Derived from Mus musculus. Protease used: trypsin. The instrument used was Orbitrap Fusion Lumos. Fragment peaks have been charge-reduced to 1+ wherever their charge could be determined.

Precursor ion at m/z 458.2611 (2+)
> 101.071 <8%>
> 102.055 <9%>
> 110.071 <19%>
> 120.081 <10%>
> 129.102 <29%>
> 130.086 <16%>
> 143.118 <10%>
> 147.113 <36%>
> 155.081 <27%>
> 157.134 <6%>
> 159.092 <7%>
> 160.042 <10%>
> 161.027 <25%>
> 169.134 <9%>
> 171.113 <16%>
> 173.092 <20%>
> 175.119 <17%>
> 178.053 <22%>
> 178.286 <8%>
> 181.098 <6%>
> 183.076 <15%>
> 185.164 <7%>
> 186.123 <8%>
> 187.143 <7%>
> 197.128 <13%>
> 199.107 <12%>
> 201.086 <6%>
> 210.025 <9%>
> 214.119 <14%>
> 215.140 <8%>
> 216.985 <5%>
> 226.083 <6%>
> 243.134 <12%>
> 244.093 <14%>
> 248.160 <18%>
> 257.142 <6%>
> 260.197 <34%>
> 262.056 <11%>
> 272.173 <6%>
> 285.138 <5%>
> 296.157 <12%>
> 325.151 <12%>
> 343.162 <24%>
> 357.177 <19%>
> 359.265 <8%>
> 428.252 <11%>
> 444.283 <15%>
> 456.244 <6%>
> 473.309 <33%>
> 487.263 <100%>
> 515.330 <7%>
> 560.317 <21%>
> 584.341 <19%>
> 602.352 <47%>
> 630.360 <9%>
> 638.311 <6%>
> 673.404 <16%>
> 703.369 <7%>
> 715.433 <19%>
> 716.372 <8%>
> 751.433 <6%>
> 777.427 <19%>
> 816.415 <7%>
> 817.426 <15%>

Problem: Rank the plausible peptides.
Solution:
- EALENVIK	99%

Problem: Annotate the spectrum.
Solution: a1 at 102.055 | y1-H2O at 129.102 | y1-NH3 at 130.086 | y1 at 147.113 | a2 at 173.092 | b2-H2O at 183.076 | b2 at 201.086 | y2 at 260.197 | b3-H2O at 296.157 | internal ENV-H2O at 325.151 | internal ENV at 343.162 | internal LEN at 357.177 | y3 at 359.265 | internal LENV at 456.244 | y4 at 473.309 | y5-H2O at 584.341 | y5 at 602.352 | b6-H2O at 638.311 | y6 at 715.433

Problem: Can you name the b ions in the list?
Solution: b2.

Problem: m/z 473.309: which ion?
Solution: mz=473.309; ion=y4; description=the last 4 residues (NVIK), charge 1+

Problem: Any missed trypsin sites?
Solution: Missed cleavages: none.

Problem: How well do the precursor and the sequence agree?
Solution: Against the calculated m/z of 458.2609, the error is +0.4 ppm.